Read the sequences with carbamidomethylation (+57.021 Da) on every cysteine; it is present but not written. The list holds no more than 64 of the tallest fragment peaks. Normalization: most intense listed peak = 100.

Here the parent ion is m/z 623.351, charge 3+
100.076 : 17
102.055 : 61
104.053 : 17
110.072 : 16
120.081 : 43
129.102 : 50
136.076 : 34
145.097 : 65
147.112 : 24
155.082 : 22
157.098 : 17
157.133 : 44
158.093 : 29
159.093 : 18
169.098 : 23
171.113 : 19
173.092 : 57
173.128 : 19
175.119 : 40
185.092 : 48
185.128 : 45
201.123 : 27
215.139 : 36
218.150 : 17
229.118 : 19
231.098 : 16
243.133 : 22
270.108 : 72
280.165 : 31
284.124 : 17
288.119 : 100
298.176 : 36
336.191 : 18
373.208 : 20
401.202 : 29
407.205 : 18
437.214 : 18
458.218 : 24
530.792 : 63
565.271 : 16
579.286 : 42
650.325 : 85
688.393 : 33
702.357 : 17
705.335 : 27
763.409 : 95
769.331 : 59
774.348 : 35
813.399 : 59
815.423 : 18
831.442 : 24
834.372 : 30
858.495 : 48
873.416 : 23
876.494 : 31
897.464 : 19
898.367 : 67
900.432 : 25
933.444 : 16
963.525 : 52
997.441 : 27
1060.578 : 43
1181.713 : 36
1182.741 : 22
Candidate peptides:
1. ATEEQKPLLGLDELIAK, probable, 90%
Mods: none; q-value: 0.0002
Annotation: 147.112 (y1), 218.150 (y2), 688.393 (y6), 858.495 (y8), 1181.713 (y11), 173.092 (b2), 897.464 (b8), 129.102 (y1-18), 201.123 (y2-17), 155.082 (b2-18), 284.124 (b3-18), 145.097 (a2), 102.055 (imm E)
Looks chimeric with: TAETELEVVEGM[+15.9949]QFDR, 3+, precursor 623.96. Ions: 175.119 (y1), 437.214 (y3), 565.271 (y4), 769.331 (y6), 774.348 (b7), 873.416 (b8), 898.367 (y7), 997.441 (y8)

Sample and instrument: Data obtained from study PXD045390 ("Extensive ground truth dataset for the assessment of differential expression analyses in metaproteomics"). Peptides were generated by digestion with trypsin. Recorded with HCD fragmentation (instrument: Orbitrap Exploris 480).